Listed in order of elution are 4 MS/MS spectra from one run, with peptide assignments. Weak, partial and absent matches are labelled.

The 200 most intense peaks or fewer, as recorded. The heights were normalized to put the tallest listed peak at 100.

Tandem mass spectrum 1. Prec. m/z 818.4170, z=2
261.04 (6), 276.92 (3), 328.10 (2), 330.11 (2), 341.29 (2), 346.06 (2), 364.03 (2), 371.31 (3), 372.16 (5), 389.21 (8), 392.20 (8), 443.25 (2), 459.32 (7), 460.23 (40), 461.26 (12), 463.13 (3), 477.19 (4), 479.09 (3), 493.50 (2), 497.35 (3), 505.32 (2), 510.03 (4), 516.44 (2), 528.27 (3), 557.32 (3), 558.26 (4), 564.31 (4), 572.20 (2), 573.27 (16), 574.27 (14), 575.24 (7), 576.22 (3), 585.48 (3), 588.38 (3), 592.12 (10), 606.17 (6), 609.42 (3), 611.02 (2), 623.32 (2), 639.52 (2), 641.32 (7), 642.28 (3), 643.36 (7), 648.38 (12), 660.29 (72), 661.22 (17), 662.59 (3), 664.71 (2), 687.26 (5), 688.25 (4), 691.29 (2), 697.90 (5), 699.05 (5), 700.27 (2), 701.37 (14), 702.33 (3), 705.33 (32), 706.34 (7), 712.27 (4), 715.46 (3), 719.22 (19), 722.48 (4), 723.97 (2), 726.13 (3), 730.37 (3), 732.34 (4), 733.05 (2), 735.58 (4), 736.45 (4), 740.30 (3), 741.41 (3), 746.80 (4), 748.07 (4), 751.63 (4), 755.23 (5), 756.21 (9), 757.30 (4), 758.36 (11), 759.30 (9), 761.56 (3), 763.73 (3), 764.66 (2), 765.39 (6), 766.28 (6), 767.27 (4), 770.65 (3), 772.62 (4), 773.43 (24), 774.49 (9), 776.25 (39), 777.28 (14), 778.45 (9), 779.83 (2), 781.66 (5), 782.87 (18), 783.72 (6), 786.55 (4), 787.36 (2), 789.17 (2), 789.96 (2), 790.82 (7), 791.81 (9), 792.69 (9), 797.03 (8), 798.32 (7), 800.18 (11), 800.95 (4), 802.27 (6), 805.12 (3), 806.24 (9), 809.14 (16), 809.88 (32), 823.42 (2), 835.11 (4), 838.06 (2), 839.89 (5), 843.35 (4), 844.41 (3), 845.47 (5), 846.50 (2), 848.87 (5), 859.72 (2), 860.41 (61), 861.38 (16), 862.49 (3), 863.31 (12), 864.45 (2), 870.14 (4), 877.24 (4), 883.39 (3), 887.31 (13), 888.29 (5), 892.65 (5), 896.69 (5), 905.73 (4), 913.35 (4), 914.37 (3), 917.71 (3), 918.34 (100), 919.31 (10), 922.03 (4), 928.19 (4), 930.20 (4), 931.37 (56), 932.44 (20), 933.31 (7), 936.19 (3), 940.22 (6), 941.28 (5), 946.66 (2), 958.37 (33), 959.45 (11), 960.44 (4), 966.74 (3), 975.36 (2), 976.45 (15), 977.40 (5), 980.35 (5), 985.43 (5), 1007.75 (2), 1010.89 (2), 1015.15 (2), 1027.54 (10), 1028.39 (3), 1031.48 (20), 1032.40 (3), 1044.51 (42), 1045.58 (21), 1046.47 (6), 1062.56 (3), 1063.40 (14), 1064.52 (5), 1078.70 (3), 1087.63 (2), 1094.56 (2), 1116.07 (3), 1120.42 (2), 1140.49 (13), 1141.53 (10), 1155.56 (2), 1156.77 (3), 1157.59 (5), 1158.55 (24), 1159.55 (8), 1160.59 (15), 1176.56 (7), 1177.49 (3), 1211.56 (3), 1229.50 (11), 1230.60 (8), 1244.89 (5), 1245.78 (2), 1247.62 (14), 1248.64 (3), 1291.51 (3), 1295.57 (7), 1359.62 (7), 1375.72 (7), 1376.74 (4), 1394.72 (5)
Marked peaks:
  261.04 y2
  364.03 a3
  372.16 y3-NH3
  389.21 y3
  460.23 y4
  461.26 y4 M+1
  479.09 b4
  573.27 y5
  592.12 b5
  660.29 y6
  661.22 y6 M+1
  687.26 b6-H2O
  705.33 b6
  706.34 b6 M+1
  758.36 b7-H2O
  773.43 y7
  774.49 y7 M+1
  776.25 b7
  777.28 b7 M+1
  860.41 y8
  861.38 y8 M+1
  863.31 b8
  864.45 b8 M+1
  931.37 y9
  932.44 y9 M+1
  958.37 b9-H2O
  959.45 b9-H2O M+1
  976.45 b9
  977.40 b9 M+1
  1027.54 y10-NH3
  1028.39 y10-NH3 M+1
  1044.51 y10
  1045.58 y10 M+1
  1063.40 b10
  1064.52 b10 M+1
  1157.59 y11
  1158.55 b11-H2O
  1159.55 b11-H2O M+1
  1176.56 b11
  1177.49 b11 M+1
  1229.50 b12-H2O
  1230.60 b12-H2O M+1
  1247.62 b12
  1248.64 b12 M+1
Rank 1: M[Oxidation]EDSLLASISIAQNK
Estimated confidence: firm, 99%
Theoretical neutral mass: 1634.8185 Da
Precursor mass error: +0.6 ppm
Bond coverage: 10 of 14
Measured neutral mass: 1634.819 Da

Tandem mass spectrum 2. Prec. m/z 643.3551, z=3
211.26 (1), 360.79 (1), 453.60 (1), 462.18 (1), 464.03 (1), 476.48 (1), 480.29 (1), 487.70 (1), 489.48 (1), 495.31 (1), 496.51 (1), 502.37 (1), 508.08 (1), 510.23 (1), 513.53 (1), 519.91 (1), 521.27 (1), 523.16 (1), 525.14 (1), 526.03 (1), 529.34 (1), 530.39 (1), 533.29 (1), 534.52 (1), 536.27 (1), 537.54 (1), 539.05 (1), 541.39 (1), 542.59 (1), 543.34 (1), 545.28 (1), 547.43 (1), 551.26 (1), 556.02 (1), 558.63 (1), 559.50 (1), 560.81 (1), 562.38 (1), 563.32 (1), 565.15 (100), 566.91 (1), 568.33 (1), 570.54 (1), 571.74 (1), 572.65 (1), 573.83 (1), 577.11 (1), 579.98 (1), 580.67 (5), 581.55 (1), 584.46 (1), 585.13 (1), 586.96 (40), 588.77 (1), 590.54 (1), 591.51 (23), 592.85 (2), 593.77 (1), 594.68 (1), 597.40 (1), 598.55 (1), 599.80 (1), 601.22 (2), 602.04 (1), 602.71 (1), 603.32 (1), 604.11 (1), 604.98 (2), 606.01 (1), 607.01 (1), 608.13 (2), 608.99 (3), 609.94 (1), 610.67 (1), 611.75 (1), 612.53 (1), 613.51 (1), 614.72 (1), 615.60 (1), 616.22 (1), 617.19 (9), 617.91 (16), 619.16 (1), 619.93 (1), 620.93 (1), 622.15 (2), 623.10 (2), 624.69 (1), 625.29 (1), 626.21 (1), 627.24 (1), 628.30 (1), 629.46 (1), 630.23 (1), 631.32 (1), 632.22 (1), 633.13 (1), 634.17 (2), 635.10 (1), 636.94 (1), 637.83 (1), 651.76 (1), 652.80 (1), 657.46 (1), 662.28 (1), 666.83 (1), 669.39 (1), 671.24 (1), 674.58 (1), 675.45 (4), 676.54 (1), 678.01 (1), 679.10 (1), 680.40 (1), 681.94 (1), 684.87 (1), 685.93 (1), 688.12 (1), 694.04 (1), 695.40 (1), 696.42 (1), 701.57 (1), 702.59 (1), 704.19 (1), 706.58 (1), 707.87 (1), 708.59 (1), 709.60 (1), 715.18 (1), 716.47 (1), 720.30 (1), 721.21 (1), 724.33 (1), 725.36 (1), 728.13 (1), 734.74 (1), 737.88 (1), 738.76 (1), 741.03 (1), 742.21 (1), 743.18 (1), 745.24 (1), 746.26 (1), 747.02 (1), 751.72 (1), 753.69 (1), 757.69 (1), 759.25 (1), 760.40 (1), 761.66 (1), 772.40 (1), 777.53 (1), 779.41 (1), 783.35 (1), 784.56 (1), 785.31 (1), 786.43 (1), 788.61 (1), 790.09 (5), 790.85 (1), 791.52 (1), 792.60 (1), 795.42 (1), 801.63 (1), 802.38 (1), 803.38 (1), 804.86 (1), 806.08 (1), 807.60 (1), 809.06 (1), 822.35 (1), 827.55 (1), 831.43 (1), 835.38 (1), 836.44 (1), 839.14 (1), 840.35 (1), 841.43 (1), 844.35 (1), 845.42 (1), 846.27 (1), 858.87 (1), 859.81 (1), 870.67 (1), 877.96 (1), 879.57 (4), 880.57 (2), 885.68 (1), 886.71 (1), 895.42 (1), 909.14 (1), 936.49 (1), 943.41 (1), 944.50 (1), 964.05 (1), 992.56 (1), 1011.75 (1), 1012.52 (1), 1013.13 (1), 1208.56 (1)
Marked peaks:
  565.15 b6-NH3
  580.67 y16-H2O³⁺
  586.96 y16³⁺
  617.19 y11²⁺
Rank 1: GIPADKLPSITDPFVTTR
Estimated confidence: tentative, 60%
Other possibilities: none of these (tentative, 40%)
Measured neutral mass: 1927.043 Da

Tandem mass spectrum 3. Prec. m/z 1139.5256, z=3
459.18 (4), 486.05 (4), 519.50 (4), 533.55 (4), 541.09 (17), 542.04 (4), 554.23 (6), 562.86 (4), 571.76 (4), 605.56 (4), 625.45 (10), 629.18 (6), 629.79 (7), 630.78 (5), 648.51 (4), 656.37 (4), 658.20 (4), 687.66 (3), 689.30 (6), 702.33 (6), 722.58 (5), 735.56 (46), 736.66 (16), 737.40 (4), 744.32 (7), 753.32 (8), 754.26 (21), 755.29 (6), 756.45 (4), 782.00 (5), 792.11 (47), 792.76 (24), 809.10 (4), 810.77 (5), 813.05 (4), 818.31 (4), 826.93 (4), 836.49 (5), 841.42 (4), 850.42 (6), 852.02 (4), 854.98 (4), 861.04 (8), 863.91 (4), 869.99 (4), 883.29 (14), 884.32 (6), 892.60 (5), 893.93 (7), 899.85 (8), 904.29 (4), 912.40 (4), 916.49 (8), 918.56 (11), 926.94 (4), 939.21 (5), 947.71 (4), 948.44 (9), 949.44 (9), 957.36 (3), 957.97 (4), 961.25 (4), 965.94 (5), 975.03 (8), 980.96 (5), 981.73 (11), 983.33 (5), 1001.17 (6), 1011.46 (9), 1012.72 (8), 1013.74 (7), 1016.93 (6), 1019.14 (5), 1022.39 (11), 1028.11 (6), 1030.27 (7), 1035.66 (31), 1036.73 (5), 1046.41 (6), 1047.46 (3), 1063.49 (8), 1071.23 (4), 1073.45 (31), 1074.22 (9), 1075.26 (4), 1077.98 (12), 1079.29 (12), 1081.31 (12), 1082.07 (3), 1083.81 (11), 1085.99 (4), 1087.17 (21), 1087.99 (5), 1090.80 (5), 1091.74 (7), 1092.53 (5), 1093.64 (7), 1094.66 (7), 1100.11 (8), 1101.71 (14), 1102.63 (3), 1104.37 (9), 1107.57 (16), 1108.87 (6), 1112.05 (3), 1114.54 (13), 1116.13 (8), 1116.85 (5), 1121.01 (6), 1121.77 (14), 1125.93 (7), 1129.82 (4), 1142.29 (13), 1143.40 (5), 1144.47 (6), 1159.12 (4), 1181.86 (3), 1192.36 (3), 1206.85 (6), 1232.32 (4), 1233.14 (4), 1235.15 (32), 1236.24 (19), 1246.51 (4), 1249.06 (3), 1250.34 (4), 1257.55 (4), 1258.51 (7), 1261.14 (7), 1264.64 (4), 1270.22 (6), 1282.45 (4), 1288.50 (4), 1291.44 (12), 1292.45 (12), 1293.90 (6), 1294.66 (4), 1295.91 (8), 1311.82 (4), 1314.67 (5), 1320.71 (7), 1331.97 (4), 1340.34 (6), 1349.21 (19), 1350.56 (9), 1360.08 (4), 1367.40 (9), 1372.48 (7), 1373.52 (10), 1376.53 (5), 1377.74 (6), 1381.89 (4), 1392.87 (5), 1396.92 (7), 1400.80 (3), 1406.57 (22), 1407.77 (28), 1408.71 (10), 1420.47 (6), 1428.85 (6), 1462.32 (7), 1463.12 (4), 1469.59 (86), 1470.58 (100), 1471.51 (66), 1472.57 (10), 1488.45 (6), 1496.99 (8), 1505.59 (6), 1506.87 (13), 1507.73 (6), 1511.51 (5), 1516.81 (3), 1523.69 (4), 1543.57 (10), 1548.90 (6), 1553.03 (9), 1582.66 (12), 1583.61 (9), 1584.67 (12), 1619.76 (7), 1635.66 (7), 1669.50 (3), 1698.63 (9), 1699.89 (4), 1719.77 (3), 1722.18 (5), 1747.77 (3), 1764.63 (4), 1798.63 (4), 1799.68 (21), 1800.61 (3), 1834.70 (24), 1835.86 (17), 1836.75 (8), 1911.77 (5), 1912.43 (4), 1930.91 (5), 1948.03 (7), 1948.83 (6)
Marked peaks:
  554.23 y4
  625.45 y5
  735.56 y12²⁺
  753.32 b13²⁺
  754.26 y6
  755.29 y6 M+1
  792.11 y13²⁺
  883.29 y7
  884.32 y7 M+1
  899.85 y15²⁺ or y23³⁺
  948.44 b8
  1011.46 y8
  1077.98 y18²⁺
  1142.29 y19²⁺ or y9
  1235.15 y21²⁺
  1257.55 y10
  1291.44 y22²⁺
  1349.21 y23²⁺
  1372.48 y11
  1376.53 b12
  1406.57 y24²⁺
  1469.59 y12
  1470.58 y25²⁺
  1496.99 b26²⁺
  1505.59 b13
  1582.66 y13
  1583.61 y13 M+1
  1719.77 b15
  1798.63 y15
  1834.70 b16
  1835.86 b16 M+1
  1911.77 y16
Rank 1: AEIYKDDLGEEIEITDIPDDMKEEAESYR
Estimated confidence: firm, 99%
Theoretical neutral mass: 3415.5501 Da
Precursor mass error: +1.4 ppm
Bond coverage: 20 of 28
Measured neutral mass: 3415.555 Da

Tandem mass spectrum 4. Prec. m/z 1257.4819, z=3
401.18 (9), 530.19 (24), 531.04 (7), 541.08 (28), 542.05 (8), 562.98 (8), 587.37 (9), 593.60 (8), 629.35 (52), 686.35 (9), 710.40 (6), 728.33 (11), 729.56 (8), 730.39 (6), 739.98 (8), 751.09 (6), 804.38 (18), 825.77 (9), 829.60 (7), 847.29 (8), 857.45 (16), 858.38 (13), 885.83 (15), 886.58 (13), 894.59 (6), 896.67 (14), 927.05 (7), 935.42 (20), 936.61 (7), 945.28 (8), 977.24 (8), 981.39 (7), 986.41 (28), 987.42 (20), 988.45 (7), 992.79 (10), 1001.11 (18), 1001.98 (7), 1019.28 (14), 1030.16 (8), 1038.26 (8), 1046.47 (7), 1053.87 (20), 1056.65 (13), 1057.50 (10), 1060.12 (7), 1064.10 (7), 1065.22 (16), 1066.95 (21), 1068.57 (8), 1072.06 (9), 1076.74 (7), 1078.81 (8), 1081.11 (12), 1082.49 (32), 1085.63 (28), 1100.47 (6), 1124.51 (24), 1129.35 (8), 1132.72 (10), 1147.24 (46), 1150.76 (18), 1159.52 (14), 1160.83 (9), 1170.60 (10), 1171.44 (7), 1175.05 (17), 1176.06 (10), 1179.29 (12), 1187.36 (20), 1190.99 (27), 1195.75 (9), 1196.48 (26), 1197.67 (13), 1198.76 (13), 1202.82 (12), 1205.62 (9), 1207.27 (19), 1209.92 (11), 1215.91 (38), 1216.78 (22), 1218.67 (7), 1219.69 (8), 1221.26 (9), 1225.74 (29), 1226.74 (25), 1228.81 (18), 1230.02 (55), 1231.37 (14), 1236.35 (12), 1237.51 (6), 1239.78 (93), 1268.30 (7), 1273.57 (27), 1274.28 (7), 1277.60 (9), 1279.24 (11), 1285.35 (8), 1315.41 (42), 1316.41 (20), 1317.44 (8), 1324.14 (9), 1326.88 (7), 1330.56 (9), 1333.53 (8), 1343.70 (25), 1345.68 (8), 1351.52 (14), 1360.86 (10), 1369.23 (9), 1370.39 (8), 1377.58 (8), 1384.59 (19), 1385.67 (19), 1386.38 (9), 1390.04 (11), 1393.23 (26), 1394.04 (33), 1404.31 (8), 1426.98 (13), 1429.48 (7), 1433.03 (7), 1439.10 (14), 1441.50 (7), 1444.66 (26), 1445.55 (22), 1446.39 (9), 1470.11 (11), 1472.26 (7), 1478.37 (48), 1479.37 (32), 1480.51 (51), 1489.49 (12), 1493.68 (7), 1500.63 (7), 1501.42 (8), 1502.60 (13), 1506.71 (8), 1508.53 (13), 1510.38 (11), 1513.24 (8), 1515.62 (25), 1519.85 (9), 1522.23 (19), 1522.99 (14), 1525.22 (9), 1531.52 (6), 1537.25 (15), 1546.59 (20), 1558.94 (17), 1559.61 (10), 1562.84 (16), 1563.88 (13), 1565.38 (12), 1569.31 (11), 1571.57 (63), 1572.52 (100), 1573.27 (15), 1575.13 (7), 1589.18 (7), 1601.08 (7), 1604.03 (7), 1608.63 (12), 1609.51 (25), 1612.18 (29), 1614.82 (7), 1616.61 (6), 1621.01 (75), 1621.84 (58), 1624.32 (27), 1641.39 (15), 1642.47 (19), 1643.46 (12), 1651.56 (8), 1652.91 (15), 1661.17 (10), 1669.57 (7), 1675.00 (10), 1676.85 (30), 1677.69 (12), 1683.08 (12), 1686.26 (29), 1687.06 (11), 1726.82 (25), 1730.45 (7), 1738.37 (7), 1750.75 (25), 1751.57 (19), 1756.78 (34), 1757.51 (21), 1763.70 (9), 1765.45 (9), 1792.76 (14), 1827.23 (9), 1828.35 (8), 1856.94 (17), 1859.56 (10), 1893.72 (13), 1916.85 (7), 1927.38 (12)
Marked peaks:
  401.18 y3
  530.19 y4
  531.04 y4 M+1
  629.35 y5
  710.40 y6-H2O
  728.33 y6
  857.45 y7
  986.41 y8
  987.42 y8 M+1
  1001.11 b16²⁺
  1082.49 b17²⁺
  1085.63 y9
  1147.24 y18²⁺
  1187.36 b10
  1228.81 y19²⁺
  1279.24 b20²⁺
  1315.41 b11
  1316.41 b11 M+1
  1343.70 b21²⁺
  1393.23 b22²⁺
  1444.66 y12
  1445.55 y12 M+1
  1478.37 b12
  1479.37 b12 M+1
  1522.23 b24²⁺
  1571.57 b25²⁺
  1621.01 b26²⁺
  1676.85 b27-H2O²⁺
  1756.78 b14
Rank 1: VFGM[Oxidation]EM[Oxidation]DDDDQYYDDEYYDDEVEEVVEEPR
Estimated confidence: good, 90%
Theoretical neutral mass: 3769.4244 Da
Precursor mass error: -0.1 ppm
Bond coverage: 15 of 29
Measured neutral mass: 3769.424 Da

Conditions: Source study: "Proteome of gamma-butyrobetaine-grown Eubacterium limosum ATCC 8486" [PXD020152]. In terms of species, the sample is from Eubacterium limosum. Recorded for this sample: strain: ATCC 8486; genome: CP019962.1; material: cells; treatment: gamma-butyrobetaine as growth substrate; dose: 50 mM; medium: defined anaerobic low salt medium. Protease for the digest: trypsin. These spectra were measured on Orbitrap Fusion. Fragments were measured at unit resolution, so match them within 0.5 m/z.